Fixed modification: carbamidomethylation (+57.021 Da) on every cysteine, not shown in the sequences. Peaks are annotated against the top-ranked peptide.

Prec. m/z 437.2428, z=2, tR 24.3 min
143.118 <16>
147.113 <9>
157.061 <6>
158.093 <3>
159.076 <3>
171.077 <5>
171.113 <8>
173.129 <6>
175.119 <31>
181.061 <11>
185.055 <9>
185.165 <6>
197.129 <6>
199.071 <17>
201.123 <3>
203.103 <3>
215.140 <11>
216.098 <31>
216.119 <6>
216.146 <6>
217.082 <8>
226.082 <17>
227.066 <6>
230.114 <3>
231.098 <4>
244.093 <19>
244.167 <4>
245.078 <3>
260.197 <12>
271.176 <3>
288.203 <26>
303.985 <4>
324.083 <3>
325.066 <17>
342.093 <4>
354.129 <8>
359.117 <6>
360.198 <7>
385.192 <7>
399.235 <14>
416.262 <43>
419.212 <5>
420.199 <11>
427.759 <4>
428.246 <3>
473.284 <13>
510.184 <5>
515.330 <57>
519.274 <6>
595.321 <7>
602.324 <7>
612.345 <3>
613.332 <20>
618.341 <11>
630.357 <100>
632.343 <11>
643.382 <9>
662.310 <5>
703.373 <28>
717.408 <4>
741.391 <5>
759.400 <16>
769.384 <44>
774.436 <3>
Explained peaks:
m/z 175.119: y_1 +R
m/z 288.203: y_2 +L
m/z 416.262: y_3 +Q
m/z 473.284: y_4 +G
m/z 602.324: y_5 +E
m/z 159.076: b_2 +AS
m/z 158.093: y_1-17
m/z 271.176: y_2-17
m/z 399.235: y_3-17
m/z 244.167: a_3
Peptide call: ASLEGQLR (65%); or AVTELGQR (25%)
Measured neutral mass: 872.471 Da

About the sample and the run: Sample from Bos taurus. Conditions of this sample: material: hypothalamic arcuate nucleus. The proteins had been digested by trypsin. Which instrument and fragmentation? Q Exactive HF and HCD.